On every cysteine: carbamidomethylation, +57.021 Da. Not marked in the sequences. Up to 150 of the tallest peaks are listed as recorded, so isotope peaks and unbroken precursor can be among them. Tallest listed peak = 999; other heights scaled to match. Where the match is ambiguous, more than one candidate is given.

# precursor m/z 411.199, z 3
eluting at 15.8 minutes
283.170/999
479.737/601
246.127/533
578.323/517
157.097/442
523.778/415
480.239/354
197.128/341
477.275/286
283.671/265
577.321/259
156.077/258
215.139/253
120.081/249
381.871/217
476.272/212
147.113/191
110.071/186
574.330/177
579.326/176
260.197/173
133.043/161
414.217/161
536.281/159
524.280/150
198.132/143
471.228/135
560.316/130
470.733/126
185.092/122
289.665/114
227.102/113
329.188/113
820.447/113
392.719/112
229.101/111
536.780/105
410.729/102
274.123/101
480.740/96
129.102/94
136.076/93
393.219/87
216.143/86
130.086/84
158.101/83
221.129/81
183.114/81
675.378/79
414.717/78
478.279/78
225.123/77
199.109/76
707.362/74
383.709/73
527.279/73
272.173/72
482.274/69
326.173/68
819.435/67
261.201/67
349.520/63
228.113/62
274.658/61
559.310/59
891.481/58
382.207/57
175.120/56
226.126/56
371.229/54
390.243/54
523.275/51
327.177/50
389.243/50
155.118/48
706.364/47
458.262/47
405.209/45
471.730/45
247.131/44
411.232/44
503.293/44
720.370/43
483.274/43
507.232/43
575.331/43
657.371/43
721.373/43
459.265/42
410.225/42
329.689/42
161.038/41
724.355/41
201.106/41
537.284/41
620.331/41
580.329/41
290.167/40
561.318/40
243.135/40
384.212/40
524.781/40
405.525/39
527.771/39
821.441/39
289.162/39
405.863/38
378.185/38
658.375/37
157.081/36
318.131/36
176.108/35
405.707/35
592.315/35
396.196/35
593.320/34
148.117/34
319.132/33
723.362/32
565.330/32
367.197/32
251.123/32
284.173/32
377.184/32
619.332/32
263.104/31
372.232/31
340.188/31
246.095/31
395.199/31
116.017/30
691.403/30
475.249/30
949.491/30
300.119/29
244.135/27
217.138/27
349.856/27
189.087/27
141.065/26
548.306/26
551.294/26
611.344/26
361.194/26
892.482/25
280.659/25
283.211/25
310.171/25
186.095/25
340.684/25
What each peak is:
- y1 +R, 175.120
- y2 +P, 272.173
- y4 +HR, 565.330
- y4^2, 283.170
- y5^2 +D, 340.684
- y6^2 +F, 414.217
- y7^2 +M, 479.737
- y8^2 +L, 536.281
- b2 +CL, 274.123
- y4-NH3, 548.306
- y4-NH3^2, 274.658
- y6-H2O^2, 405.209
- y7-H2O^2, 470.733
- y7-NH3^2, 471.228
- y8-H2O^2, 527.279
- y8-NH3^2, 527.771
- a1, 133.043
- a2, 246.127
- parent-NH3^3, 405.525
- internal LMFD, 507.232
- Imm-H, 110.071
- Imm-F, 120.081
- a2 13C, 247.131
- y4^2 13C, 283.671
- y4^2 13C2, 284.173
- y6-H2O^2 13C, 405.707
- parent-NH3^3 13C, 405.863
- y6^2 13C, 414.717
- y7-NH3^2 13C, 471.730
- y7^2 13C, 480.239
- y7^2 13C2, 480.740
- y8^2 13C, 536.780
- y8^2 13C2, 537.284
Peptide matches:
- CLMFDHRPR [confident, 99%]
PTMs: only the fixed ones
Elemental formula: C52H82N18O13S2
Bonds covered: 7 of 8
Species: Homo sapiens
Measured neutral mass: 1230.575 Da
Specificity: one end was not made by the enzyme
Stretches of unproven order: H6-R7

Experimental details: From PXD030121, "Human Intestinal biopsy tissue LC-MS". Biological source: Homo sapiens. The sample: material: colon biopsy tissue; clinical group: severe ulcerative colitis; treatment: none (no infliximab history). The peptides result from digestion with trypsin. The instrument in this experiment was Orbitrap Exploris 480; ions were fragmented by HCD.